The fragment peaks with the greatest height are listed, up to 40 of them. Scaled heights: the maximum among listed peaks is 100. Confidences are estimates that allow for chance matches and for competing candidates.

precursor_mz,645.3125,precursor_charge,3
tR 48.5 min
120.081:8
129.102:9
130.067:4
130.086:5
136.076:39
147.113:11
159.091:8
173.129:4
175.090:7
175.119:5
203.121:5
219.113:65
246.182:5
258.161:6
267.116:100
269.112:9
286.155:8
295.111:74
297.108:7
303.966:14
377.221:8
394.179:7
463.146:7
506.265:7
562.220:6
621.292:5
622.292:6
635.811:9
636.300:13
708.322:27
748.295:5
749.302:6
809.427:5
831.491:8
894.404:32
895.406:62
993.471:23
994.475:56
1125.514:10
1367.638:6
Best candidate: unknown
Measured neutral mass: 1932.916 Da

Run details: The sample material stems from Homo sapiens. Conditions of this sample: strain: RD cell line; EV-A71 strain H; material: cells; medium: DMEM with 2% FBS; treatment: EV-A71 infection + Pien Tze Huang; dose: 20 µg/mL Pien Tze Huang; MOI 0.01; time: 24 h. Protein cleavage by trypsin. Which instrument and fragmentation? Q Exactive HF and HCD.